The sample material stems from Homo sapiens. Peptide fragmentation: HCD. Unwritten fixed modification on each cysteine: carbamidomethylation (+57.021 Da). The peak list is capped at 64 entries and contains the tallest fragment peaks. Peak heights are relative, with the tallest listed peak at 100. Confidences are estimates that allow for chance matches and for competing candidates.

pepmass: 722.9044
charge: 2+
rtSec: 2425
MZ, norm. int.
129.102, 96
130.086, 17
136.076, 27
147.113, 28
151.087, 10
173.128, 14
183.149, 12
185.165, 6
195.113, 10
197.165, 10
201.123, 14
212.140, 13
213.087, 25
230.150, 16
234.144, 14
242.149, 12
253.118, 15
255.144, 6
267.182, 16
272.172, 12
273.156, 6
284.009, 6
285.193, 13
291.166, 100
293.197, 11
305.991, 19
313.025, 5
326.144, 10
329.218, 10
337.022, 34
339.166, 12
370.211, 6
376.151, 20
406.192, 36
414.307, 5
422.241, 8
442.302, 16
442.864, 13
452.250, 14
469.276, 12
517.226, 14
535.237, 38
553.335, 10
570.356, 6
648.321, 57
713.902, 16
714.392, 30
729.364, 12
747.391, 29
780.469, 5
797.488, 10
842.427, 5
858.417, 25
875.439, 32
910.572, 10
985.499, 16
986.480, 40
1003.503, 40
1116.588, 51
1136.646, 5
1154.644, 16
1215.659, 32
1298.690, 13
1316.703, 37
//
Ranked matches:
- KTVLQQVIEDGSK - 99%
PTMs: none
Intensity explained: 74%
Backbone bonds with an ion: 12 of 12
Source protein: Probable arginine--tRNA ligase, mitochondrial (RARS2, Q5T160)
Measured neutral mass: 1443.794 Da
Order taken from the database: none
Peaks accounted for:
y1-H2O	129.10
y1-NH3	130.09
y1	147.11
internal TV-CO	173.13
internal TV	201.12
b2-H2O	212.14
b2	230.15
y2	234.14
internal LQ	242.15
y3-H2O	273.16
y3	291.17
b3	329.22
internal LQQ	370.21
y4	406.19
a4	414.31
b4	442.30
internal VLQQ	469.28
y5-H2O	517.23
y5	535.24
b5-NH3	553.34
b5	570.36
y6	648.32
precursor-H2O(2+)	713.90
precursor-NH3(2+)	714.39
y7	747.39
b7-NH3	780.47
b7	797.49
y8-NH3	858.42
y8	875.44
b8	910.57
y9-H2O	985.50
y9-NH3	986.48
y9	1003.50
y10	1116.59
b10	1154.64
y11	1215.66
b12	1298.69
y12	1316.70